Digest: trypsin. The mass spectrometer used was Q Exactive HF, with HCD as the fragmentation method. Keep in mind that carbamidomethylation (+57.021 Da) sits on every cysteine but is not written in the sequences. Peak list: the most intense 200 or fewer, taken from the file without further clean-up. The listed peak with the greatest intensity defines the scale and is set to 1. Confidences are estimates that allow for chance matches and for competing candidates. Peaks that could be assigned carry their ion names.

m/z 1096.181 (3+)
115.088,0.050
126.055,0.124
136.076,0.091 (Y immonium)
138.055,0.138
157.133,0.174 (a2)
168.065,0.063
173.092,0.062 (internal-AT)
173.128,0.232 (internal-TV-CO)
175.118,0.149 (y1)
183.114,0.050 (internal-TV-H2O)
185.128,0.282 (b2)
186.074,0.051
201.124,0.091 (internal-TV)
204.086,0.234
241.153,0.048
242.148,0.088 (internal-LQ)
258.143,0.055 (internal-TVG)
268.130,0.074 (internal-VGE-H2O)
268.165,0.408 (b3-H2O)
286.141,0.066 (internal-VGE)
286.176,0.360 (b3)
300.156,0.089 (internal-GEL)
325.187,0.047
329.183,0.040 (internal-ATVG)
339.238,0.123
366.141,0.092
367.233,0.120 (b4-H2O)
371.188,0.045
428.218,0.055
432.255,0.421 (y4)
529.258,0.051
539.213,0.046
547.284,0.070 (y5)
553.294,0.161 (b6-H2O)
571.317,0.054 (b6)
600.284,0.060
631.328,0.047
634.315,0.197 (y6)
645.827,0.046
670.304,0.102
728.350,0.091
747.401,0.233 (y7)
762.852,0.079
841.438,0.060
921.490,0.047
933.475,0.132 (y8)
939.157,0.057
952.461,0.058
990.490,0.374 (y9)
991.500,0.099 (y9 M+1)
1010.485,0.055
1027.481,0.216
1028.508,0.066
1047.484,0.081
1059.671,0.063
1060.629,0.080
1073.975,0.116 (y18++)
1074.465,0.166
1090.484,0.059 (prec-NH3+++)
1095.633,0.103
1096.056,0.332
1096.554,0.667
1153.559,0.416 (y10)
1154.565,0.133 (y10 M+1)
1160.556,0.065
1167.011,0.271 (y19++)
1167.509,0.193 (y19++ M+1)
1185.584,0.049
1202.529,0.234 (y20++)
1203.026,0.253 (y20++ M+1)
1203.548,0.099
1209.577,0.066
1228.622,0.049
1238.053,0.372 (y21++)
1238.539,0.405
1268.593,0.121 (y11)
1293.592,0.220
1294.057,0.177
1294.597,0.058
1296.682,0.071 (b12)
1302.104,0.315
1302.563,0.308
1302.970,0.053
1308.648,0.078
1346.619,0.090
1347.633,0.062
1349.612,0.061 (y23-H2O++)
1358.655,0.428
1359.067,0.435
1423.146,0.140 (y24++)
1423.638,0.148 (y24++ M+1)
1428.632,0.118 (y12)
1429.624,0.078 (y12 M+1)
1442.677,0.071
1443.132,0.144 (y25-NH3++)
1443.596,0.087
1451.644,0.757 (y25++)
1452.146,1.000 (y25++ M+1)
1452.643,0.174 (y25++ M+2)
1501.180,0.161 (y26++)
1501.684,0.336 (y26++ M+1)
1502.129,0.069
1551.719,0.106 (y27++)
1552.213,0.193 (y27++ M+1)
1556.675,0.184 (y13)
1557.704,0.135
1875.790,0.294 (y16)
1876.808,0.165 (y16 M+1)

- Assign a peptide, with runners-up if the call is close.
  LATVGELQAAWRN[Deamidated]GFDQCDYGWLSDASVR, 95%